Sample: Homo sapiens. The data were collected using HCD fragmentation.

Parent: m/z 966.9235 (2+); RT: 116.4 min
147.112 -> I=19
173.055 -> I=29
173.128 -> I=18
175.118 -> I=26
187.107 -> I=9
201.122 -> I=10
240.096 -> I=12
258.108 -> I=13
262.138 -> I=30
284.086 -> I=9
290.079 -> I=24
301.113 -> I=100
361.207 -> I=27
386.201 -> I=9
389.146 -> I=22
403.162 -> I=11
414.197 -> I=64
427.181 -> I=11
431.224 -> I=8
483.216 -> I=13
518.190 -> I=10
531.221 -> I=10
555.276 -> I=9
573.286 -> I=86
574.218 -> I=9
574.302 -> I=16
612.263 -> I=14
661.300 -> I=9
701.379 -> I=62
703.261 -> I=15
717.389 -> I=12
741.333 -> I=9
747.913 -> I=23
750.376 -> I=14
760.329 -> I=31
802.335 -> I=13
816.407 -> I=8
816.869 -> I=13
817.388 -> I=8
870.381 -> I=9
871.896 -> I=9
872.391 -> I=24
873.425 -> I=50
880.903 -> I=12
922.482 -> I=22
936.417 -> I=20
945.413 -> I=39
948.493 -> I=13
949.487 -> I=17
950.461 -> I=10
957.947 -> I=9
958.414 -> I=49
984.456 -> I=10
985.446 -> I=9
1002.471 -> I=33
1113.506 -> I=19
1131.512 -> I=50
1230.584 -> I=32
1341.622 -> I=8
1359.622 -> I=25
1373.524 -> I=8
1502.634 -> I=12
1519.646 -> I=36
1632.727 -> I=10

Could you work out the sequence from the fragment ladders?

The precursor ion (m/z 966.9235, charge 2+) has a neutral mass of 1931.832 Da.

y ions in order from the C-terminus, measured from water plus a proton (19.018):
y1 147.112: +128.094 = K
y2 262.138: +115.026 = D
y3 361.207: +99.069 = V
y5 573.286: +212.079 = maybe D + P; order not shown
y6 701.379: +128.093 = K
y7 816.407: +115.028 = D
y8 873.425: +57.018 = G
y9 1002.471: +129.046 = E
y10 1131.512: +129.041 = E
y11 1230.584: +99.072 = V
y12 1359.622: +129.038 = E
y13 1519.646: +160.024 = C(+57.02)
y14 1632.727: +113.081 = L/I
Intact peptide (MH+) less the final y ion: 300.11 = maybe H + Y, or N + W; order not shown

b series, N-terminal end first, starting from the mass of a proton (1.007):
b(n) 173.055: +172.048 = maybe D + G; order not shown
b(n) 301.113: +128.058 = Q
b(n) 414.197: +113.084 = L/I
b(n) 703.261: +289.064 = maybe C(+57.02) + E; order not shown
b(n) 802.335: +99.074 = V

So far the sequence reads (172.048 Da)QLC(cam)EVEEGDK(212.079 Da)VDK, with masses in place of the unread parts. Mass does not tell L from I, so L stands for either.

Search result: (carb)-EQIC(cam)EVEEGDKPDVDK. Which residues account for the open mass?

Gap 172.048 -> (carb)-E (172.048)
Gap 212.079 -> PD (212.080)
Total: 1931.842 Da calculated, 1931.832 Da from the precursor.

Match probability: 99%
Fragment ions: y1 at 147.112, y2 at 262.138, y3 at 361.207, y5 at 573.286, y6 at 701.379, y7 at 816.407, y8 at 873.425, y9 at 1002.471, y10 at 1131.512, y11 at 1230.584, y12 at 1359.622, y13 at 1519.646, y13^2 at 760.329, y14 at 1632.727, y14^2 at 816.869, y15^2 at 880.903, b1 at 173.055, b2 at 301.113, b3 at 414.197, b5 at 703.261, b6 at 802.335, y5-H2O at 555.276, y9-H2O at 984.456, y9-NH3 at 985.446, y10-H2O at 1113.506, y12-H2O at 1341.622, y13-NH3 at 1502.634, y15-H2O^2 at 871.896, y15-NH3^2 at 872.391, b2-NH3 at 284.086, a3 at 386.201, precursor-NH3^2 at 958.414, int C(cam)E at 290.079, int C(cam)EV at 389.146, int IC(cam)E at 403.162, int PDVD at 427.181, int C(cam)EVE at 518.190, int QIC(cam)E at 531.221